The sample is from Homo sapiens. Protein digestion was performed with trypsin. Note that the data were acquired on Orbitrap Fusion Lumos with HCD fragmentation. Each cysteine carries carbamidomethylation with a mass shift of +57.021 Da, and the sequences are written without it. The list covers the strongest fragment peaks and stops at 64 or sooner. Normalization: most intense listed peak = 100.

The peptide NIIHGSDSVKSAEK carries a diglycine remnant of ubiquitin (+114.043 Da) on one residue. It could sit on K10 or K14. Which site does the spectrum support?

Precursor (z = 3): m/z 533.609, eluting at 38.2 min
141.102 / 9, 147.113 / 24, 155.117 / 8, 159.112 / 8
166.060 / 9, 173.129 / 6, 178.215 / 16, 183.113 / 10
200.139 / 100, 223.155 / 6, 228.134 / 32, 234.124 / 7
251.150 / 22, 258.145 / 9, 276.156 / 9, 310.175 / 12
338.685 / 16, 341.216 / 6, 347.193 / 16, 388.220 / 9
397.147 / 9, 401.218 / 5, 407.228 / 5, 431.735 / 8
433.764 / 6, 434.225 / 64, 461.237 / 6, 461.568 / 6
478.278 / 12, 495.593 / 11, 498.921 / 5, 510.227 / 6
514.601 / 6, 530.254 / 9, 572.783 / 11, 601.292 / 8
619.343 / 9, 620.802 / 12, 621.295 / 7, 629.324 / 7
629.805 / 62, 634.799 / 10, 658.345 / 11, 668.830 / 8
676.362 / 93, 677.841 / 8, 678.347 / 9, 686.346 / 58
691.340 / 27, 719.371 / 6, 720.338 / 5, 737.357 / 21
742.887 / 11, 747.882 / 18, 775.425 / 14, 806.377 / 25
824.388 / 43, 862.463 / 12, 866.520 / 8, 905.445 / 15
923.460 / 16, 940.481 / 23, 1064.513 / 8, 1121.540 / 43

It is K10, and not K14, that fits y1 at 147.113, y3 at 347.193 and y4 at 434.225. With the modification at K10, the peptide reads NIIHGSDSVK(gg)SAEK.

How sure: near certain
Peak identities: y1 at 147.11, a2 at 200.14, int IH-CO at 223.16, b2 at 228.13, int IH at 251.15, y2-H2O at 258.15, y2 at 276.16, y5^2 at 338.69, b3 at 341.22, y3 at 347.19, y6^2 at 388.22, int HGSD at 397.15, int K(gg)SA at 401.22, y7^2 at 431.74, y4 at 434.23, b4 at 478.28, y13^3 at 495.59, int K(gg)SAE at 530.25, y11-H2O^2 at 620.80, y11-NH3^2 at 621.30, y11^2 at 629.81, y5-H2O at 658.35, y5 at 676.36, y12-NH3^2 at 677.84, y12-NH3^2 M+1 at 678.35, y12^2 at 686.35, b7-NH3 at 720.34, b7 at 737.36, y13^2 at 742.89, y6 at 775.43, b8-H2O at 806.38, b8 at 824.39, y7 at 862.46, b9-H2O at 905.45, b9 at 923.46, y9 at 1064.51, y10 at 1121.54